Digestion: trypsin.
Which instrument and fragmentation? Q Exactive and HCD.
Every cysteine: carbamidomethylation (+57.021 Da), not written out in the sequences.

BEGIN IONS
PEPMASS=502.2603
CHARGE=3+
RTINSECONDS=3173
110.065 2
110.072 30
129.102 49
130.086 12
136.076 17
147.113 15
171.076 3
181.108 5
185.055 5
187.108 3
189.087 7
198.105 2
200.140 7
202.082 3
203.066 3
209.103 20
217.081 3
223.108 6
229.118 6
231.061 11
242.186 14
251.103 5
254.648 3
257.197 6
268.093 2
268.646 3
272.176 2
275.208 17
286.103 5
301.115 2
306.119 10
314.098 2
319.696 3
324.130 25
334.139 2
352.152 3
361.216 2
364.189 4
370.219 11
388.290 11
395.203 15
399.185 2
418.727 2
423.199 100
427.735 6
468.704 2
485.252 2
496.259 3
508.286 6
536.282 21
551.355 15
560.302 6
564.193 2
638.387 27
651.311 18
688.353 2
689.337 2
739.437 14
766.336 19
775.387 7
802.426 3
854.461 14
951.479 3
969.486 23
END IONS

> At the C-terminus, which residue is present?
K, that is, lysine.

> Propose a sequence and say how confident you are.
HADVIDDTSYLKK 99%

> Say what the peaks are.
110.07 immonium H, 129.10 y1-H2O, 130.09 y1-NH3, 136.08 immonium Y, 147.11 y1, 171.08 internal-TS-H2O, 181.11 a2, 189.09 internal-TS, 203.07 internal-DD-CO, 209.10 b2, 217.08 internal-DT, 223.11 internal-SY-CO, 229.12 internal-ID, 231.06 internal-DD, 242.19 internal-LK, 251.10 internal-SY, 257.20 y2-H2O, 268.65 b5^2, 275.21 y2, 306.12 b3-H2O, 319.70 y5^2, 324.13 b3, 334.14 internal-TSY-H2O, 352.15 internal-TSY, 361.22 y6-H2O^2, 364.19 internal-SYL, 370.22 y6^2, 388.29 y3, 395.20 a4, 418.73 y7-H2O^2, 423.20 b4, 427.74 y7^2, 468.70 b9-H2O^2, 485.25 y8^2, 496.26 p-H2O^3, 508.29 a5, 536.28 b5, 551.36 y4, 638.39 y5, 651.31 b6, 739.44 y6, 766.34 b7, 854.46 y7, 951.48 y8-H2O, 969.49 y8

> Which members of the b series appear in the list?
b2, b3, b4, b5, b6 and b7.

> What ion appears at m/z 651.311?
m/z 651.311: b6, the first 6 residues (HADVID), charge 1+.

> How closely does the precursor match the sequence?
Calc. m/z 502.2596, error +1.4 ppm.

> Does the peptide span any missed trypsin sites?
Number missed: 1, directly after K12.